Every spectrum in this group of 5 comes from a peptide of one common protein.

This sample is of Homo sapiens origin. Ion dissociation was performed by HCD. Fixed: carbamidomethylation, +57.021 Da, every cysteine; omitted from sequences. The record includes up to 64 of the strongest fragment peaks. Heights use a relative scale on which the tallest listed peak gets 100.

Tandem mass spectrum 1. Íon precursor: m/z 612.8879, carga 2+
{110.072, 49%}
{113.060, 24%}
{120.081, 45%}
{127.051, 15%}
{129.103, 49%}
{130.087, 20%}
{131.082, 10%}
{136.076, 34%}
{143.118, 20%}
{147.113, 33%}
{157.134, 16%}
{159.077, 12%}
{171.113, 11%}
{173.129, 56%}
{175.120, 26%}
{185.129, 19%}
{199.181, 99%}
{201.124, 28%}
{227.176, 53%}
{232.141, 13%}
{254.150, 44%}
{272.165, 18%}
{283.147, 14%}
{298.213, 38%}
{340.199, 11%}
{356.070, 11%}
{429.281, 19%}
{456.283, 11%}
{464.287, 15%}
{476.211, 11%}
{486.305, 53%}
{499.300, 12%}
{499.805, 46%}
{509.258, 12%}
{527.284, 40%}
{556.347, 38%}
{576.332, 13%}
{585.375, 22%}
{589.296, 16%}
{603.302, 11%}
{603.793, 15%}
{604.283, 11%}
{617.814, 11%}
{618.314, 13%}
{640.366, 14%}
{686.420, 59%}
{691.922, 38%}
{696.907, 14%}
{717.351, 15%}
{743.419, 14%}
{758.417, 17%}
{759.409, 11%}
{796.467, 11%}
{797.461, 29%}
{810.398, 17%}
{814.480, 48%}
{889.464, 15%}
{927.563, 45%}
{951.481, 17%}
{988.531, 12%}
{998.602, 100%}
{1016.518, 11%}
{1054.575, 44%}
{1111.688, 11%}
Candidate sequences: {"LIAIQTVGPGKK": 0.99}
Assigned peaks:
| m/z | ion |
|---|---|
| 129.10 | y1-H2O |
| 130.09 | y1-NH3 |
| 147.11 | y1 |
| 157.13 | internal IA-CO |
| 173.13 | internal TV-CO |
| 185.13 | internal IA |
| 199.18 | a2 |
| 201.12 | internal TV |
| 227.18 | b2 |
| 254.15 | internal VGP |
| 298.21 | b3 |
| 340.20 | internal GPGK |
| 429.28 | y4 |
| 464.29 | y9^2+ |
| 486.31 | y5 |
| 499.81 | y10^2+ |
| 556.35 | y11^2+ |
| 585.38 | y6 |
| 686.42 | y7 |
| 796.47 | y8-H2O |
| 797.46 | y8-NH3 |
| 814.48 | y8 |
| 927.56 | y9 |
| 998.60 | y10 |
| 1111.69 | y11 |

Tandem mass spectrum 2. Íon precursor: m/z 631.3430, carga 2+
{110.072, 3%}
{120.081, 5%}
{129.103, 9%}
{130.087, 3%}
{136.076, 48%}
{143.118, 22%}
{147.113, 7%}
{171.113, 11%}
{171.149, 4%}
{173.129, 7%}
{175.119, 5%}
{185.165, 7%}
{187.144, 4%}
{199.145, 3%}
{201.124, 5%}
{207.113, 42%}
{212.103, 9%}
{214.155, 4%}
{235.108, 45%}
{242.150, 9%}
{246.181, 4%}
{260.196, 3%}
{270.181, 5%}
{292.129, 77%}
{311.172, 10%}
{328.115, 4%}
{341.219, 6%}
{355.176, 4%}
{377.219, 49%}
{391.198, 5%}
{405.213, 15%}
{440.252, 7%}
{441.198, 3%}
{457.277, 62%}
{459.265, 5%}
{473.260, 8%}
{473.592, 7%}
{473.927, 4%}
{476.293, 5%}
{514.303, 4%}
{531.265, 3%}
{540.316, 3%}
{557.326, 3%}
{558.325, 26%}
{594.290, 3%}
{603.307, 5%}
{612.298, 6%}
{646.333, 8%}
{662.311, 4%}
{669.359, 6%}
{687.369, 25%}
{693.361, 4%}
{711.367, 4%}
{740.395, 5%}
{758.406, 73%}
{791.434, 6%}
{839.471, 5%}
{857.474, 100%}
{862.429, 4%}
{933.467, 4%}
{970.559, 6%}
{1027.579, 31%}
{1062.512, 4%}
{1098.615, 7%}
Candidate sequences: {"YAGIVAETPNVK": 0.99}
Assigned peaks:
| m/z | ion |
|---|---|
| 129.10 | y1-H2O |
| 130.09 | y1-NH3 |
| 136.08 | immonium Y |
| 143.12 | internal GI-CO |
| 147.11 | y1 |
| 171.11 | internal GI |
| 207.11 | a2 |
| 212.10 | internal PN |
| 235.11 | b2 |
| 242.15 | internal AGI |
| 246.18 | y2 |
| 270.18 | internal GIV |
| 292.13 | b3 |
| 311.17 | internal PNV |
| 341.22 | internal AGIV |
| 377.22 | a4 |
| 405.21 | b4 |
| 440.25 | y4-NH3 |
| 457.28 | y4 |
| 540.32 | y5-H2O |
| 558.33 | y5 |
| 669.36 | y6-H2O |
| 687.37 | y6 |
| 740.40 | y7-H2O |
| 758.41 | y7 |
| 839.47 | y8-H2O |
| 857.47 | y8 |
| 970.56 | y9 |
| 1027.58 | y10 |
| 1098.62 | y11 |

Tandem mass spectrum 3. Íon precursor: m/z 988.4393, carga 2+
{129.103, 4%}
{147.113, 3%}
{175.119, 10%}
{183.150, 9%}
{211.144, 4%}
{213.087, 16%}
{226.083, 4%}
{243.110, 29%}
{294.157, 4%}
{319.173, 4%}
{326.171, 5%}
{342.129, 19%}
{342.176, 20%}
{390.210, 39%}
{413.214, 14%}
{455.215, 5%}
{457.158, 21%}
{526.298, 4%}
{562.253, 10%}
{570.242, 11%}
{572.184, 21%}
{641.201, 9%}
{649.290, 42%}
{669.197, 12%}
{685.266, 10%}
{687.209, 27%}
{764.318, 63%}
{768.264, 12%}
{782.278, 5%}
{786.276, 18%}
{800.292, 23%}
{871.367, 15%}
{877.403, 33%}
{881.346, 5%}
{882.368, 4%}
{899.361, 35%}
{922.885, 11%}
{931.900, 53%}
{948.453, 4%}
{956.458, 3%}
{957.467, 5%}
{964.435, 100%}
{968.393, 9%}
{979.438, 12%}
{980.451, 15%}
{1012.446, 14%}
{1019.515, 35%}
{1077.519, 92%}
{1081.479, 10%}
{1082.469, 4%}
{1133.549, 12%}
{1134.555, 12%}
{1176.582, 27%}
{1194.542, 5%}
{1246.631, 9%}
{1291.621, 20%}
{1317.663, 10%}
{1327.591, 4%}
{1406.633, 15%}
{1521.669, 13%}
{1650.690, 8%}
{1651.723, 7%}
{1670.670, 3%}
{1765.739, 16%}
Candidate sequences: {"IPDEDDDVLSIDSGDAGSR": 0.99}
Assigned peaks:
| m/z | ion |
|---|---|
| 175.12 | y1 |
| 183.15 | a2 |
| 211.14 | b2 |
| 213.09 | internal PD |
| 319.17 | y3 |
| 326.17 | b3 |
| 342.13 | internal PDE |
| 390.21 | y4 |
| 455.22 | b4 |
| 457.16 | internal PDED |
| 562.25 | y6 |
| 570.24 | b5 |
| 572.18 | internal PDEDD |
| 649.29 | y7 |
| 685.27 | b6 |
| 687.21 | internal PDEDDD |
| 764.32 | y8 |
| 782.28 | b7-H2O |
| 800.29 | b7 |
| 871.37 | a8 |
| 877.40 | y9 |
| 881.35 | b8-H2O |
| 899.36 | b8 |
| 922.89 | y18-H2O^2+ |
| 931.90 | y18^2+ |
| 964.44 | y10 |
| 979.44 | prec-H2O^2+ |
| 1012.45 | b9 |
| 1077.52 | y11 |
| 1081.48 | b10-H2O |
| 1176.58 | y12 |
| 1194.54 | b11-H2O |
| 1291.62 | y13 |
| 1327.59 | b12 |
| 1406.63 | y14 |
| 1521.67 | y15 |
| 1765.74 | y17 |

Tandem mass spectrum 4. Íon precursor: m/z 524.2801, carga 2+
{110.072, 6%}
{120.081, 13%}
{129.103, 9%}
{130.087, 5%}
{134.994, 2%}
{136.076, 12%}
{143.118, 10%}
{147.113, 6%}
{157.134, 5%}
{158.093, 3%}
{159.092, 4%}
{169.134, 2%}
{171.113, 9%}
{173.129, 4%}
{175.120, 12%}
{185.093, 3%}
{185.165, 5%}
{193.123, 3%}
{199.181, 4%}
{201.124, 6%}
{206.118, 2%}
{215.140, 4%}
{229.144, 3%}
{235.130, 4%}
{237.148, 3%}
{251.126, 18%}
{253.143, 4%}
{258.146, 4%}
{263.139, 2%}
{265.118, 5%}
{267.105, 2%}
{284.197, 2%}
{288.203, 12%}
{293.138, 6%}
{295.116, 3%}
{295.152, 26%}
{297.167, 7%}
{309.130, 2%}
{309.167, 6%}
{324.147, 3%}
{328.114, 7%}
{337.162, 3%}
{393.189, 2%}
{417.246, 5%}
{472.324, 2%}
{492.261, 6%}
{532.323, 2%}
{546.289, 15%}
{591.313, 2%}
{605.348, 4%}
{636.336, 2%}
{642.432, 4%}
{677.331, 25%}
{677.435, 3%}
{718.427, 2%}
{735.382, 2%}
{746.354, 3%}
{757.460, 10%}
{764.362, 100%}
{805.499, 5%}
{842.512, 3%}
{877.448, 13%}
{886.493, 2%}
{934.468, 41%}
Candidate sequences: {"LGISMEELR": 0.99}
Assigned peaks:
| m/z | ion |
|---|---|
| 143.12 | a2 |
| 158.09 | y1-NH3 |
| 171.11 | b2 |
| 173.13 | internal IS-CO |
| 175.12 | y1 |
| 201.12 | internal IS |
| 258.15 | internal GIS |
| 284.20 | b3 |
| 288.20 | y2 |
| 417.25 | y3 |
| 546.29 | y4 |
| 677.33 | y5 |
| 746.35 | y6-H2O |
| 764.36 | y6 |
| 877.45 | y7 |
| 934.47 | y8 |

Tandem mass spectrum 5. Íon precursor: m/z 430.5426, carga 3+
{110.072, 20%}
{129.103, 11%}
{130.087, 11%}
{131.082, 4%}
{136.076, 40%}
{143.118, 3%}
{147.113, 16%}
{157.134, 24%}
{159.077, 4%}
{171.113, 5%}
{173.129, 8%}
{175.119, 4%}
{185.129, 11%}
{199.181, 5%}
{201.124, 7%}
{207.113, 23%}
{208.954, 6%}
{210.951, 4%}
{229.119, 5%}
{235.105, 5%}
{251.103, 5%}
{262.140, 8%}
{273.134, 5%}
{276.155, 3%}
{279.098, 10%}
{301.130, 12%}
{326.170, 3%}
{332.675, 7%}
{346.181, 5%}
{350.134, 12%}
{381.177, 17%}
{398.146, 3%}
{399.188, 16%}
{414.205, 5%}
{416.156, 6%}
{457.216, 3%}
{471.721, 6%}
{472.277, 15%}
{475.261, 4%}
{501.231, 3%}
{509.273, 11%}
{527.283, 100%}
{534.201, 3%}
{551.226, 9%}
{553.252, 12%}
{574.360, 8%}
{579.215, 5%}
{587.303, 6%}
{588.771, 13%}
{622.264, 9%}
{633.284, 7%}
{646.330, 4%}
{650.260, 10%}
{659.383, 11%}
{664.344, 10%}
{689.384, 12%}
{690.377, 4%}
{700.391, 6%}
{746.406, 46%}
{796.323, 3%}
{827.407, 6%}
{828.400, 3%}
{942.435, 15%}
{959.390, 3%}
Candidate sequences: {"IAYDYHPPADK": 0.99}
Assigned peaks:
| m/z | ion |
|---|---|
| 110.07 | immonium H |
| 129.10 | y1-H2O |
| 130.09 | y1-NH3 |
| 136.08 | immonium Y |
| 147.11 | y1 |
| 157.13 | a2 |
| 185.13 | b2 |
| 251.10 | internal YD-CO |
| 262.14 | y2 |
| 273.13 | internal YH-CO |
| 279.10 | internal YD |
| 301.13 | internal YH |
| 332.68 | y6^2+ |
| 350.13 | internal AYD |
| 381.18 | internal PPAD |
| 414.21 | y7^2+ |
| 416.16 | internal DYH |
| 471.72 | y8^2+ |
| 509.27 | y5-H2O |
| 527.28 | y5 |
| 553.25 | y9^2+ |
| 588.77 | y10^2+ |
| 646.33 | y6-H2O |
| 664.34 | y6 |
| 827.41 | y7 |
| 942.44 | y8 |

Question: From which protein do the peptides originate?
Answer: Histone-lysine N-methyltransferase SETDB1 (SETDB1, Q15047).

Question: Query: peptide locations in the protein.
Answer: LGISMEELR (33-41), IPDEDDDVLSIDSGDAGSR (125-143), LIAIQTVGPGKK (218-229), IAYDYHPPADK (247-257), YAGIVAETPNVK (277-288).

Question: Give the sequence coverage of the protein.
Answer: Coverage = 63/1291 residues = 5%.